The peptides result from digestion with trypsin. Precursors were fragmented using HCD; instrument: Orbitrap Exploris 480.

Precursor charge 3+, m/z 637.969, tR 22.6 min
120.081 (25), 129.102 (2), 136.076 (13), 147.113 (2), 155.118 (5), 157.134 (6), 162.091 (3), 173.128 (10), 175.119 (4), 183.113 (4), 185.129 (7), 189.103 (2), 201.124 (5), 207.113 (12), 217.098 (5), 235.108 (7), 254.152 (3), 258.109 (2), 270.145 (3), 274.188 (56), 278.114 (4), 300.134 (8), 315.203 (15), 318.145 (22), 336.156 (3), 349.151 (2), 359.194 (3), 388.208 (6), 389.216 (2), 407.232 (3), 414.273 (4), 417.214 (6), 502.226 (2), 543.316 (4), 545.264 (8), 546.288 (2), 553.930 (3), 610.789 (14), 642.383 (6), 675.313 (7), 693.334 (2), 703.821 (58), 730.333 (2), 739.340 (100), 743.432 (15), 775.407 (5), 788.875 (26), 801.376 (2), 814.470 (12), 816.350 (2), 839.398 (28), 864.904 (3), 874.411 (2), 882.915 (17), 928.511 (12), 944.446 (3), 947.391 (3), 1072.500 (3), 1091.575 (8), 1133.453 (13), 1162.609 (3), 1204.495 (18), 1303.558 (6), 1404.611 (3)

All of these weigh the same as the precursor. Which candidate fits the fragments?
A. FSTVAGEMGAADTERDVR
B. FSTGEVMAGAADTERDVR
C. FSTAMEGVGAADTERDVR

A.

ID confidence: firm
Labelled peaks: imm. F at 120.081 | internal-TV-CO at 173.128 | y1+ at 175.119 | internal-TV-H2O at 183.113 | internal-TV at 201.124 | a2+ at 207.113 | b2-H2O+ at 217.098 | b2+ at 235.108 | internal-AGE at 258.109 | y2+ at 274.188 | b3-H2O+ at 318.145 | b3+ at 336.156 | internal-STVA at 359.194 | y6++ at 388.208 | y3+ at 389.216 | b4-H2O+ at 417.214 | internal-DTER at 502.226 | y10++ at 545.264 | y11++ at 610.789 | y12++ at 675.313 | y13++ at 703.821 | y14-H2O++ at 730.333 | y14++ at 739.340 | y6+ at 775.407 | y15++ at 788.875 | y16++ at 839.398 | y17++ at 882.915 | y8-NH3+ at 944.446 | y10-NH3+ at 1072.500
Likely also present: LAYNATVEVPAK, charge 2, m/z 638.35; its peaks: y1+ at 147.113 | b2+ at 185.129 | y3+ at 315.203 | y4+ at 414.273 | y5+ at 543.316 | y6+ at 642.383 | y7+ at 743.432 | y8+ at 814.470 | y9+ at 928.511 | y10+ at 1091.575 | y11+ at 1162.609